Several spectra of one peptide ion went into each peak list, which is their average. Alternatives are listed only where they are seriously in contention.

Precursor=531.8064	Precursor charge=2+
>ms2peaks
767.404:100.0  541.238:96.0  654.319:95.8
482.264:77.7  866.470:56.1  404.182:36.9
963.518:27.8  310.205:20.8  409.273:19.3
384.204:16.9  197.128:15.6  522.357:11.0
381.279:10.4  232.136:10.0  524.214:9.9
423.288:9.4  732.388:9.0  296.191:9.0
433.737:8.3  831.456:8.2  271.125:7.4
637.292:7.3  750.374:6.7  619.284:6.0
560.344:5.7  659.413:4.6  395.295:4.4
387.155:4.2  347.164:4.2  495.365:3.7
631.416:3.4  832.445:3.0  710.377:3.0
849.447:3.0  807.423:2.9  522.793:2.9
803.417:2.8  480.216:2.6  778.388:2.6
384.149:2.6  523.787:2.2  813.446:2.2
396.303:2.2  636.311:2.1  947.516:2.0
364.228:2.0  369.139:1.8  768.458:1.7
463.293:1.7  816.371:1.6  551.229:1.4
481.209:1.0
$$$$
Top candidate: VPVLLHGDGR (prob. 0.99)
Modifications: none; Formula: C47H79N15O13; Monoisotopic mass: 1061.5982 Da; Matched intensity: 92%; Order not shown by the fragments: G9-R10
Peak assignments:
- y7, 767.40
- y5, 541.24
- y6, 654.32
- y9 2+, 482.26
- y8, 866.47
- y4, 404.18
- y9, 963.52
- internal PVL, 310.21
- b4, 409.27
- y7 2+, 384.20
- b2, 197.13
- b5, 522.36
- a4, 381.28
- y2, 232.14
- y5-NH3, 524.21
- internal PVLL, 423.29
- b3, 296.19
- y8 2+, 433.74
- b8, 831.46
- y5 2+, 271.13
- y6-NH3, 637.29
- y7-NH3, 750.37
- internal PVLLH, 560.34
- b6, 659.41
- y4-NH3, 387.16
- y3, 347.16
- a6, 631.42
- y8-NH3, 849.45
- parent-H2O 2+, 522.79
- b8-H2O, 813.45
- y6-H2O, 636.31
- internal LLH, 364.23
- internal VLLH, 463.29

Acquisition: Organism: Zea mays. Fragmented by CID.